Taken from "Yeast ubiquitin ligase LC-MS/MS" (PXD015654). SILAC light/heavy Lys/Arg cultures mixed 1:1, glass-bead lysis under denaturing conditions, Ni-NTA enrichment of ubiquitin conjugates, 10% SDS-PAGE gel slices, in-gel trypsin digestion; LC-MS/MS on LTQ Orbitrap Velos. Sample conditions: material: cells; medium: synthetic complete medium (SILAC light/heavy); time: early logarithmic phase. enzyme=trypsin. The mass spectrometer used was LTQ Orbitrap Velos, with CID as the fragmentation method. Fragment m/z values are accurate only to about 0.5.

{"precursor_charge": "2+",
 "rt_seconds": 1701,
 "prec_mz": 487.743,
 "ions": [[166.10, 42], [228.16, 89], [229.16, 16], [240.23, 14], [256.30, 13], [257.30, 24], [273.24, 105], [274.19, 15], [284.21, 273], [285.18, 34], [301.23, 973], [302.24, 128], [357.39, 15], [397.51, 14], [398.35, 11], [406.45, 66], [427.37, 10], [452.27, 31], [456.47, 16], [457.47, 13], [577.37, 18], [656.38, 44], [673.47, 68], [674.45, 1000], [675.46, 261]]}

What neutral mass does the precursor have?
Applying (m/z − 1.00728) × 2 yields 973.471 Da.

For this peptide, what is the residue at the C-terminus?
Residue: lysine (K).

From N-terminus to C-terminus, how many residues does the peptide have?
The peptide is 8 residues long.

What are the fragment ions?
674.45 (y6); 406.45 (y7^2+ +H); 301.23 (b2 +YH); 228.16 (b4^2+ +PG); 656.38 (y6-18); 284.21 (b2-17); 273.24 (a2); 675.46 (y6 isotope)

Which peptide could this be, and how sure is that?
YHPGYFGK[+6.0201] - 0.98

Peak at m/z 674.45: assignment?
That peak, m/z 674.45, is y6: the last 6 residues (PGYFGK), charge 1+.

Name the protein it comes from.
Large ribosomal subunit protein uL15 (RPL28, P02406), residues 48 to 55.

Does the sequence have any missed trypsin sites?
None present.